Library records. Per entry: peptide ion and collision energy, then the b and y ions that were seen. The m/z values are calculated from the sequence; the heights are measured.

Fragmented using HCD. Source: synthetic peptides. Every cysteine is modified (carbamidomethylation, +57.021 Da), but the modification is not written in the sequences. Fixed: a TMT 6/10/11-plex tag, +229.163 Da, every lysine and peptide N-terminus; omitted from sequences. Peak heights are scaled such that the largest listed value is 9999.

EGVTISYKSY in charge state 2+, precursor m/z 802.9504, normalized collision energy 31
mz 876.466 i 9999 assignment y5
mz 1090.598 i 8183 assignment y7
mz 616.350 i 7270 assignment b4
mz 668.897 i 6752 assignment b8++
mz 515.303 i 6493 assignment b3
mz 359.213 i 6362 assignment b1
mz 729.434 i 5454 assignment b5
mz 1246.688 i 5454 assignment y9
mz 712.414 i 4416 assignment b9++
mz 816.466 i 4416 assignment b6
mz 989.551 i 4284 assignment y6
mz 416.234 i 3506 assignment b2
mz 626.371 i 3506 assignment y3
mz 789.434 i 3506 assignment y4
mz 979.530 i 2337 assignment b7
mz 1189.667 i 1169 assignment y8

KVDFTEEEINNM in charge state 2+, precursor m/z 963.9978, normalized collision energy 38
mz 718.887 i 9999 assignment b8++
mz 654.366 i 9701 assignment b7++
mz 589.845 i 5497 assignment b6++
mz 801.523 i 3000 assignment b3
mz 587.428 i 2900 assignment b1
mz 1178.682 i 1100 assignment b6
mz 1436.767 i 1100 assignment b8
mz 1307.725 i 1000 assignment b7
mz 775.429 i 900 assignment b9++
mz 686.497 i 800 assignment b2
mz 948.592 i 800 assignment b4
mz 264.101 i 700 assignment y2
mz 1049.640 i 700 assignment b5
mz 832.451 i 600 assignment b10++
mz 150.058 i 400 assignment y1
mz 378.144 i 200 assignment y3
mz 889.472 i 200 assignment b11++

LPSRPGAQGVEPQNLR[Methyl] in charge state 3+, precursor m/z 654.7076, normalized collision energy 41
mz 343.254 i 9999 assignment b1
mz 189.135 i 9301 assignment y1
mz 661.375 i 8900 assignment b11++
mz 641.373 i 8398 assignment y5
mz 810.434 i 4499 assignment y15++
mz 547.319 i 3200 assignment b9++
mz 596.854 i 2700 assignment b10++
mz 1279.675 i 2600 assignment y12
mz 770.416 i 2099 assignment y6
mz 926.505 i 1999 assignment y8
mz 773.931 i 1700 assignment b13++
mz 342.224 i 1200 assignment b4++
mz 709.901 i 1200 assignment b12++
mz 830.952 i 1200 assignment b14++
mz 302.219 i 1100 assignment y2
mz 527.339 i 1000 assignment b3
mz 640.341 i 1000 assignment y12++
mz 321.190 i 800 assignment y5++
mz 416.262 i 800 assignment y3
mz 518.809 i 700 assignment b8++
mz 1054.564 i 700 assignment y9
mz 869.484 i 600 assignment y7
mz 1182.623 i 600 assignment y11
mz 454.779 i 500 assignment b7++
mz 1125.601 i 500 assignment y10
mz 1321.743 i 500 assignment b11
mz 419.261 i 300 assignment b6++
mz 887.494 i 300 assignment b15++
mz 440.307 i 200 assignment b2
mz 683.440 i 200 assignment b4
mz 761.908 i 200 assignment y14++